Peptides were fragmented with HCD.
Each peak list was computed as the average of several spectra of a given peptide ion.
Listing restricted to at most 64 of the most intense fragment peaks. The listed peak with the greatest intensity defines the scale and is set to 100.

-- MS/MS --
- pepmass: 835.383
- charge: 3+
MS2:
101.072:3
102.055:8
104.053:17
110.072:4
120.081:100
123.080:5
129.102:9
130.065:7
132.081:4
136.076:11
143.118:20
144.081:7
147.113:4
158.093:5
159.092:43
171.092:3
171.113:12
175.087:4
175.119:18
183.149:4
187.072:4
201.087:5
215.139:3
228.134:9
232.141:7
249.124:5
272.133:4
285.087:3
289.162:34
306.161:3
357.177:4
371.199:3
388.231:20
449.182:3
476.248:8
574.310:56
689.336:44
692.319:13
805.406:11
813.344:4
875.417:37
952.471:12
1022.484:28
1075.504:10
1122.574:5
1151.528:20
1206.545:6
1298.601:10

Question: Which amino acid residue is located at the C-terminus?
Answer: Arginine [R].

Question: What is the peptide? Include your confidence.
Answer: AVGEFGIDTANMFEFWDWVGGR
P(correct): 0.99

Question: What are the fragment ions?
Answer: y1 at 175.119, y2 at 232.141, y3 at 289.162, y4 at 388.231, y5 at 574.310, y6 at 689.336, y7 at 875.417, y8 at 1022.484, y9 at 1151.528, y10 at 1298.601, b2 at 171.113, b3 at 228.134, b4 at 357.177, b11 at 1075.504, b12 at 1206.545, y1-17 at 158.093, y3-17 at 272.133, a2 at 143.118, int GE at 187.072, int FWD at 449.182, immonium E at 102.055, immonium M at 104.053, immonium F at 120.081, immonium W at 159.092